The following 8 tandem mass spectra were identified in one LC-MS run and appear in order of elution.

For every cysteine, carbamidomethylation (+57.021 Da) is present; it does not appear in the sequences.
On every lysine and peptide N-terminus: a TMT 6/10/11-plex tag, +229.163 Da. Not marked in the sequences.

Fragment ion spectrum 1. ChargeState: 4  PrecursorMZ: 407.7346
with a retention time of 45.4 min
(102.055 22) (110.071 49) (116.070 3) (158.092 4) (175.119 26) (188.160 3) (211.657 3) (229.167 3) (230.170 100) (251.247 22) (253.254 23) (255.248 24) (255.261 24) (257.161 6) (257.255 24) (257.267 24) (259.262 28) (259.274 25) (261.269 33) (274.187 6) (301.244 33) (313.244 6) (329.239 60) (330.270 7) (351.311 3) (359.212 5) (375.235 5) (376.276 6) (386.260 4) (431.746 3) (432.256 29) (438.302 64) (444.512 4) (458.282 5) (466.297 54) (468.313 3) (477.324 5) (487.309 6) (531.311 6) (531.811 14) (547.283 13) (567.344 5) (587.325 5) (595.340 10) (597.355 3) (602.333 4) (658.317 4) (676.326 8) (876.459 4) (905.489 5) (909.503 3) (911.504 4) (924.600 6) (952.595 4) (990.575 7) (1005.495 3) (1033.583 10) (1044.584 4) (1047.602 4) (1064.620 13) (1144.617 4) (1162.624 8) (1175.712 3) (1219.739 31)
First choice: VHEKEDGTVR
P(correct): 99%
Taxon: Mytilus galloprovincialis | Residues whose order the peaks leave open: none
Peak assignments:
(102.055 22)[immonium E] (110.071 49)[immonium H] (116.070 3)[?] (158.092 4)[y1-NH3] (175.119 26)[y1] (188.160 3)[?] (211.657 3)[?] (229.167 3)[?] (230.170 100)[whole tag] (251.247 22)[?] (253.254 23)[?] (255.248 24)[?] (255.261 24)[?] (257.161 6)[y2-NH3] (257.255 24)[?] (257.267 24)[?] (259.262 28)[?] (259.274 25)[?] (261.269 33)[?] (274.187 6)[y2] (301.244 33)[a1] (313.244 6)[?] (329.239 60)[b1] (330.270 7)[?] (351.311 3)[?] (359.212 5)[?] (375.235 5)[y3] (376.276 6)[?] (386.260 4)[?] (431.746 3)[?] (432.256 29)[y4] (438.302 64)[a2] (444.512 4)[?] (458.282 5)[?] (466.297 54)[b2] (468.313 3)[?] (477.324 5)[?] (487.309 6)[EK internal] (531.311 6)[?] (531.811 14)[?] (547.283 13)[y5] (567.344 5)[a3] (587.325 5)[?] (595.340 10)[b3] (597.355 3)[?] (602.333 4)[KED internal] (658.317 4)[y6-H2O] (676.326 8)[y6] (876.459 4)[?] (905.489 5)[?] (909.503 3)[?] (911.504 4)[?] (924.600 6)[a4] (952.595 4)[b4] (990.575 7)[?] (1005.495 3)[?] (1033.583 10)[y7] (1044.584 4)[?] (1047.602 4)[?] (1064.620 13)[b5-NH3] (1144.617 4)[y8-H2O] (1162.624 8)[y8] (1175.712 3)[?] (1219.739 31)[?]

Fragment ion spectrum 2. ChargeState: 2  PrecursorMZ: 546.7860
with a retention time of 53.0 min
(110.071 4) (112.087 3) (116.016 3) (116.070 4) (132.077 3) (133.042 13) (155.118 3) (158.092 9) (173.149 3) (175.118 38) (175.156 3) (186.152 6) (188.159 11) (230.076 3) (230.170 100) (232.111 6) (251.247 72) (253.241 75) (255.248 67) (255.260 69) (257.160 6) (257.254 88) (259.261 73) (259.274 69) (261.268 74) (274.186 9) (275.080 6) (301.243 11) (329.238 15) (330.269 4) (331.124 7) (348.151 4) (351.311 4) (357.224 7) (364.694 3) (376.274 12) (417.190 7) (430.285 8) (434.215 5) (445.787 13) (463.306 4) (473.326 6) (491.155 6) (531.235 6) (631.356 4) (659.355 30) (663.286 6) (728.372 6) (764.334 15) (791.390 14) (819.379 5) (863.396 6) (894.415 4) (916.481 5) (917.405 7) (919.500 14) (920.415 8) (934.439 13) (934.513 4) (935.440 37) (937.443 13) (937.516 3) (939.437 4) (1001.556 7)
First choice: VTDNCVR
P(correct): 90%
Residues whose order the peaks leave open: D3-N4
Peak assignments:
(110.071 4)[?] (112.087 3)[immonium R-NH3] (116.016 3)[?] (116.070 4)[?] (132.077 3)[?] (133.042 13)[immonium C(cam)] (155.118 3)[?] (158.092 9)[y1-NH3] (173.149 3)[?] (175.118 38)[y1] (175.156 3)[?] (186.152 6)[?] (188.159 11)[?] (230.076 3)[?] (230.170 100)[whole tag] (232.111 6)[?] (251.247 72)[?] (253.241 75)[?] (255.248 67)[?] (255.260 69)[?] (257.160 6)[y2-NH3] (257.254 88)[?] (259.261 73)[?] (259.274 69)[?] (261.268 74)[?] (274.186 9)[y2] (275.080 6)[?] (301.243 11)[a1] (329.238 15)[b1] (330.269 4)[?] (331.124 7)[?] (348.151 4)[?] (351.311 4)[?] (357.224 7)[?] (364.694 3)[?] (376.274 12)[?] (417.190 7)[y3-NH3] (430.285 8)[b2] (434.215 5)[y3] (445.787 13)[?] (463.306 4)[?] (473.326 6)[?] (491.155 6)[?] (531.235 6)[y4-NH3] (631.356 4)[a4] (659.355 30)[b4] (663.286 6)[y5] (728.372 6)[?] (764.334 15)[y6] (791.390 14)[a5] (819.379 5)[b5] (863.396 6)[?] (894.415 4)[?] (916.481 5)[?] (917.405 7)[?] (919.500 14)[?] (920.415 8)[?] (934.439 13)[?] (934.513 4)[?] (935.440 37)[?] (937.443 13)[?] (937.516 3)[?] (939.437 4)[?] (1001.556 7)[?]

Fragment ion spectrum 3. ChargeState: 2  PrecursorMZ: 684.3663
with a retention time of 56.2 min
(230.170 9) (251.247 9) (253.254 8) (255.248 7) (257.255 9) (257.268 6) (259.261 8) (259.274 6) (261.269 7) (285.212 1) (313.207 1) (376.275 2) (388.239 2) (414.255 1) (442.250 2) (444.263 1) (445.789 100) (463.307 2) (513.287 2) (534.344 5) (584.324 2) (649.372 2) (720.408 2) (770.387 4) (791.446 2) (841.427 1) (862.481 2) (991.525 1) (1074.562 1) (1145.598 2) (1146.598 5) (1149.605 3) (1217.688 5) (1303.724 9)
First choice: M(+15.99)EAAADASK
P(correct): 90%
Residues whose order the peaks leave open: none
Peak assignments:
(230.170 9)[whole tag] (251.247 9)[?] (253.254 8)[?] (255.248 7)[?] (257.255 9)[?] (257.268 6)[?] (259.261 8)[?] (259.274 6)[?] (261.269 7)[?] (285.212 1)[?] (313.207 1)[?] (376.275 2)[y1] (388.239 2)[?] (414.255 1)[?] (442.250 2)[b2-CH4SO] (444.263 1)[?] (445.789 100)[?] (463.307 2)[y2] (513.287 2)[b3-CH4SO] (534.344 5)[y3] (584.324 2)[b4-CH4SO] (649.372 2)[y4] (720.408 2)[y5] (770.387 4)[b6-CH4SO] (791.446 2)[y6] (841.427 1)[b7-CH4SO] (862.481 2)[y7] (991.525 1)[y8] (1074.562 1)[?] (1145.598 2)[?] (1146.598 5)[?] (1149.605 3)[?] (1217.688 5)[?] (1303.724 9)[?]

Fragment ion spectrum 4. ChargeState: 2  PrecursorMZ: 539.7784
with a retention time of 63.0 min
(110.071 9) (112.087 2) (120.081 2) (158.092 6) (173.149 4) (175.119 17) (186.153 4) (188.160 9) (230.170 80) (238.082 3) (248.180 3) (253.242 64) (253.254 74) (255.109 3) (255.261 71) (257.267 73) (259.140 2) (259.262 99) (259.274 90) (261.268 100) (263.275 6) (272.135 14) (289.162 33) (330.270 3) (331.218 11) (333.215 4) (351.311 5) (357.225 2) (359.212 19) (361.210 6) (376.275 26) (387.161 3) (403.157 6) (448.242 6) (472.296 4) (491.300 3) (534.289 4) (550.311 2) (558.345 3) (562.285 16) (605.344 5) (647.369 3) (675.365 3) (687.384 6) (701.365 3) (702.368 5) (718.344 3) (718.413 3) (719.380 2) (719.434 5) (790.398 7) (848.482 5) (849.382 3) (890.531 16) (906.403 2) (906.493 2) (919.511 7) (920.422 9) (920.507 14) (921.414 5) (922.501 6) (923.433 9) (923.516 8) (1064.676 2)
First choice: MSNLDNR
P(correct): 90%
Taxon: Mytilus galloprovincialis | Residues whose order the peaks leave open: none
Peak assignments:
(110.071 9)[?] (112.087 2)[immonium R-NH3] (120.081 2)[?] (158.092 6)[y1-NH3] (173.149 4)[?] (175.119 17)[y1] (186.153 4)[?] (188.160 9)[?] (230.170 80)[whole tag] (238.082 3)[?] (248.180 3)[?] (253.242 64)[?] (253.254 74)[?] (255.109 3)[?] (255.261 71)[?] (257.267 73)[?] (259.140 2)[y4^2] (259.262 99)[?] (259.274 90)[?] (261.268 100)[?] (263.275 6)[?] (272.135 14)[y2-NH3] (289.162 33)[y2] (330.270 3)[?] (331.218 11)[?] (333.215 4)[a1] (351.311 5)[?] (357.225 2)[?] (359.212 19)[?] (361.210 6)[b1] (376.275 26)[?] (387.161 3)[y3-NH3] (403.157 6)[?] (448.242 6)[b2] (472.296 4)[?] (491.300 3)[?] (534.289 4)[a3] (550.311 2)[?] (558.345 3)[?] (562.285 16)[b3] (605.344 5)[?] (647.369 3)[?] (675.365 3)[b4] (687.384 6)[?] (701.365 3)[?] (702.368 5)[?] (718.344 3)[y6] (718.413 3)[?] (719.380 2)[?] (719.434 5)[?] (790.398 7)[b5] (848.482 5)[?] (849.382 3)[?] (890.531 16)[?] (906.403 2)[?] (906.493 2)[?] (919.511 7)[?] (920.422 9)[?] (920.507 14)[?] (921.414 5)[?] (922.501 6)[?] (923.433 9)[?] (923.516 8)[?] (1064.676 2)[?]

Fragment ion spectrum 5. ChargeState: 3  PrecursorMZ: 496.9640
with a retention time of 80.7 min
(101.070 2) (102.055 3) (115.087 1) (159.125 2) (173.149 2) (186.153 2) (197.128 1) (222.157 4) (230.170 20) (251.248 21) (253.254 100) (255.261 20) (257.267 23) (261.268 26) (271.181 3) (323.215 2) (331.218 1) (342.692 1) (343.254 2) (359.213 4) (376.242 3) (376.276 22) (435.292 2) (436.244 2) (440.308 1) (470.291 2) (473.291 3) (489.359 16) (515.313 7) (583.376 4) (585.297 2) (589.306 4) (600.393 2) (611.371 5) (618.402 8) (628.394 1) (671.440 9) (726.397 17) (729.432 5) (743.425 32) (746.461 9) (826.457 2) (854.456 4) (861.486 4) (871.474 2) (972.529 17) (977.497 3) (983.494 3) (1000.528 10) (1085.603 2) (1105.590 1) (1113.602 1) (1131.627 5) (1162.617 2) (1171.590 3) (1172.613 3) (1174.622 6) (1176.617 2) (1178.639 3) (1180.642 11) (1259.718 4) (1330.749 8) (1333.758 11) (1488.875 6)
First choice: ERLDQELK
P(correct): 99%
Taxon: Mytilus galloprovincialis | Residues whose order the peaks leave open: none
Peak assignments:
(101.070 2)[immonium Q] (102.055 3)[immonium E] (115.087 1)[?] (159.125 2)[?] (173.149 2)[?] (186.153 2)[?] (197.128 1)[?] (222.157 4)[?] (230.170 20)[whole tag] (251.248 21)[?] (253.254 100)[?] (255.261 20)[?] (257.267 23)[?] (261.268 26)[?] (271.181 3)[?] (323.215 2)[?] (331.218 1)[a1] (342.692 1)[?] (343.254 2)[?] (359.213 4)[b1] (376.242 3)[?] (376.276 22)[y1] (435.292 2)[?] (436.244 2)[b5^2] (440.308 1)[?] (470.291 2)[?] (473.291 3)[?] (489.359 16)[y2] (515.313 7)[b2] (583.376 4)[?] (585.297 2)[?] (589.306 4)[?] (600.393 2)[y3-H2O] (611.371 5)[b3-NH3] (618.402 8)[y3] (628.394 1)[b3] (671.440 9)[?] (726.397 17)[b4-NH3] (729.432 5)[y4-NH3] (743.425 32)[b4] (746.461 9)[y4] (826.457 2)[?] (854.456 4)[b5-NH3] (861.486 4)[y5] (871.474 2)[b5] (972.529 17)[a6] (977.497 3)[?] (983.494 3)[b6-NH3] (1000.528 10)[b6] (1085.603 2)[?] (1105.590 1)[?] (1113.602 1)[b7] (1131.627 5)[?] (1162.617 2)[?] (1171.590 3)[?] (1172.613 3)[?] (1174.622 6)[?] (1176.617 2)[?] (1178.639 3)[?] (1180.642 11)[?] (1259.718 4)[?] (1330.749 8)[?] (1333.758 11)[?] (1488.875 6)[prec]

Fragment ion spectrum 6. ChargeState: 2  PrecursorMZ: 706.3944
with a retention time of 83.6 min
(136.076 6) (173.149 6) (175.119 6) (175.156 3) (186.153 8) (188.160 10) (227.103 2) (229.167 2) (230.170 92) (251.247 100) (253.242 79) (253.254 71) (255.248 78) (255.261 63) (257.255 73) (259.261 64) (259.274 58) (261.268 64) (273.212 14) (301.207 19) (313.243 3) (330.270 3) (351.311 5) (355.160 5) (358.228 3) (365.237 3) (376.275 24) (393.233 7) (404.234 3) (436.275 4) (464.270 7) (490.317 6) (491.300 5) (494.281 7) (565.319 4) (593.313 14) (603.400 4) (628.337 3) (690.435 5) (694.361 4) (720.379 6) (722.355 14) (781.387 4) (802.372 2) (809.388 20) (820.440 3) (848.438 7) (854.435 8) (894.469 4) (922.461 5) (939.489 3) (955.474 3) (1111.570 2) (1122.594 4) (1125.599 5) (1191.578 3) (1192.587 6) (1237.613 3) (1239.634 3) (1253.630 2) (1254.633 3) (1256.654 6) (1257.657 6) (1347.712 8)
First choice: AYEESLKN
P(correct): 90%
Taxon: Mytilus galloprovincialis | Residues whose order the peaks leave open: K7-N8
Peak assignments:
(136.076 6)[immonium Y] (173.149 6)[?] (175.119 6)[?] (175.156 3)[?] (186.153 8)[?] (188.160 10)[?] (227.103 2)[?] (229.167 2)[?] (230.170 92)[whole tag] (251.247 100)[?] (253.242 79)[?] (253.254 71)[?] (255.248 78)[?] (255.261 63)[?] (257.255 73)[?] (259.261 64)[?] (259.274 58)[?] (261.268 64)[?] (273.212 14)[a1] (301.207 19)[b1] (313.243 3)[?] (330.270 3)[?] (351.311 5)[?] (355.160 5)[?] (358.228 3)[?] (365.237 3)[?] (376.275 24)[?] (393.233 7)[?] (404.234 3)[?] (436.275 4)[a2] (464.270 7)[b2] (490.317 6)[y2] (491.300 5)[?] (494.281 7)[?] (565.319 4)[a3] (593.313 14)[b3] (603.400 4)[y3] (628.337 3)[?] (690.435 5)[y4] (694.361 4)[a4] (720.379 6)[?] (722.355 14)[b4] (781.387 4)[a5] (802.372 2)[?] (809.388 20)[b5] (820.440 3)[?] (848.438 7)[?] (854.435 8)[?] (894.469 4)[a6] (922.461 5)[b6] (939.489 3)[?] (955.474 3)[?] (1111.570 2)[y7] (1122.594 4)[?] (1125.599 5)[?] (1191.578 3)[?] (1192.587 6)[?] (1237.613 3)[?] (1239.634 3)[?] (1253.630 2)[?] (1254.633 3)[?] (1256.654 6)[?] (1257.657 6)[?] (1347.712 8)[?]

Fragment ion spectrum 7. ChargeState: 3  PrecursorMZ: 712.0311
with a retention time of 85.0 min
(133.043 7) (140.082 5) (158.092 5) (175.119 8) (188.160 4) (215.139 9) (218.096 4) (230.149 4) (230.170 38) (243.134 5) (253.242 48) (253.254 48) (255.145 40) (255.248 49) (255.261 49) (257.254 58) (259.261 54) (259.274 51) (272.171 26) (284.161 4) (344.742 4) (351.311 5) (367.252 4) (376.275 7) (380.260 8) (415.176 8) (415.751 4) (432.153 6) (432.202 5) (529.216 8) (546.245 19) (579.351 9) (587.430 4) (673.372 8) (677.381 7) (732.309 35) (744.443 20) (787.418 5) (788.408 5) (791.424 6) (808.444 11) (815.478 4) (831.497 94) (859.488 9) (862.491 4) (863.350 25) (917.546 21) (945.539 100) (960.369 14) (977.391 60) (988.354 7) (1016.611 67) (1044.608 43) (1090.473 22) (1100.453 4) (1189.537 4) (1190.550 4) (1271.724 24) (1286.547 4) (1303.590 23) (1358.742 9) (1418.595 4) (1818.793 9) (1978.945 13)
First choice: KEDNVINMGENCPR
P(correct): 99%
Taxon: Mytilus galloprovincialis | Residues whose order the peaks leave open: E2-D3, G9-E10
Peak assignments:
(133.043 7)[immonium C(cam)] (140.082 5)[?] (158.092 5)[y1-NH3] (175.119 8)[y1] (188.160 4)[?] (215.139 9)[?] (218.096 4)[?] (230.149 4)[?] (230.170 38)[whole tag] (243.134 5)[?] (253.242 48)[?] (253.254 48)[?] (255.145 40)[y2-NH3] (255.248 49)[?] (255.261 49)[?] (257.254 58)[?] (259.261 54)[?] (259.274 51)[?] (272.171 26)[y2] (284.161 4)[?] (344.742 4)[?] (351.311 5)[?] (367.252 4)[?] (376.275 7)[?] (380.260 8)[?] (415.176 8)[y3-NH3] (415.751 4)[?] (432.153 6)[NMGE internal] (432.202 5)[y3] (529.216 8)[y4-NH3] (546.245 19)[y4] (579.351 9)[b6^2] (587.430 4)[b1] (673.372 8)[?] (677.381 7)[?] (732.309 35)[y6] (744.443 20)[?] (787.418 5)[?] (788.408 5)[?] (791.424 6)[?] (808.444 11)[?] (815.478 4)[?] (831.497 94)[b3] (859.488 9)[?] (862.491 4)[?] (863.350 25)[y7] (917.546 21)[a4] (945.539 100)[b4] (960.369 14)[y8-NH3] (977.391 60)[y8] (988.354 7)[?] (1016.611 67)[a5] (1044.608 43)[b5] (1090.473 22)[y9] (1100.453 4)[?] (1189.537 4)[y10] (1190.550 4)[y10 isotope] (1271.724 24)[b7] (1286.547 4)[?] (1303.590 23)[y11] (1358.742 9)[?] (1418.595 4)[?] (1818.793 9)[?] (1978.945 13)[?]

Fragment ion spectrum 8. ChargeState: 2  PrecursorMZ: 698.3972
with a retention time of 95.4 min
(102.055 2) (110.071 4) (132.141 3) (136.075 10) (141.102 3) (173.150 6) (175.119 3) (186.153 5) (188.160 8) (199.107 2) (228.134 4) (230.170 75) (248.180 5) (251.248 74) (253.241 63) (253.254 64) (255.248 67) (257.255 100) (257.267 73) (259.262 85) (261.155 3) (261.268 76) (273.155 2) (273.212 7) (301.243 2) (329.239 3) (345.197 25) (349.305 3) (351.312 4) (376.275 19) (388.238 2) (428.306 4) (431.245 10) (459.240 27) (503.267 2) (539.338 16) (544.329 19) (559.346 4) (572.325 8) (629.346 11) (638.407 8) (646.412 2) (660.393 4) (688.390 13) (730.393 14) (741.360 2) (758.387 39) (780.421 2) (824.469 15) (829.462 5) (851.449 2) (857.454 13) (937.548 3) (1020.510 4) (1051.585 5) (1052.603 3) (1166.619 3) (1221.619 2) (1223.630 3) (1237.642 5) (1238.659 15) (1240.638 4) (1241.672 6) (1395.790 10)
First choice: DNIGEVYK
P(correct): 99%
Taxon: Mytilus galloprovincialis | Residues whose order the peaks leave open: none
Peak assignments:
(102.055 2)[immonium E] (110.071 4)[?] (132.141 3)[?] (136.075 10)[immonium Y] (141.102 3)[?] (173.150 6)[?] (175.119 3)[?] (186.153 5)[?] (188.160 8)[?] (199.107 2)[?] (228.134 4)[?] (230.170 75)[whole tag] (248.180 5)[?] (251.248 74)[?] (253.241 63)[?] (253.254 64)[?] (255.248 67)[?] (257.255 100)[?] (257.267 73)[?] (259.262 85)[?] (261.155 3)[?] (261.268 76)[?] (273.155 2)[?] (273.212 7)[?] (301.243 2)[?] (329.239 3)[?] (345.197 25)[b1] (349.305 3)[?] (351.312 4)[?] (376.275 19)[y1] (388.238 2)[?] (428.306 4)[?] (431.245 10)[a2] (459.240 27)[b2] (503.267 2)[?] (539.338 16)[y2] (544.329 19)[a3] (559.346 4)[?] (572.325 8)[b3] (629.346 11)[b4] (638.407 8)[y3] (646.412 2)[?] (660.393 4)[?] (688.390 13)[?] (730.393 14)[a5] (741.360 2)[b5-NH3] (758.387 39)[b5] (780.421 2)[?] (824.469 15)[y5] (829.462 5)[a6] (851.449 2)[?] (857.454 13)[b6] (937.548 3)[y6] (1020.510 4)[b7] (1051.585 5)[?] (1052.603 3)[?] (1166.619 3)[?] (1221.619 2)[?] (1223.630 3)[?] (1237.642 5)[?] (1238.659 15)[?] (1240.638 4)[?] (1241.672 6)[?] (1395.790 10)[prec]

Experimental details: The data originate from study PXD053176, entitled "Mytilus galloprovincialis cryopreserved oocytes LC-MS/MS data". The origin of the sample is Mytilus galloprovincialis. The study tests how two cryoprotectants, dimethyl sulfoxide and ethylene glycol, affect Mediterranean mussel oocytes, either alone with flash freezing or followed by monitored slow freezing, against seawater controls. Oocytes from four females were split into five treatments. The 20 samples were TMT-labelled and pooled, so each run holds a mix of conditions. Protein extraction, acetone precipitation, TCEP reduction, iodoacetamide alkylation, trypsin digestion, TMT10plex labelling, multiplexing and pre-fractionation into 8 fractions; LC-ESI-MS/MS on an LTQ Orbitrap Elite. Sample details: material: oocytes; multiplexed conditions: seawater control, DMSO 1.5 M, ethylene glycol 1.5 M, each cryoprotectant with flash freezing or monitored slow freezing; fraction: 3. Proteins were digested with trypsin. Recorded on LTQ Orbitrap Elite.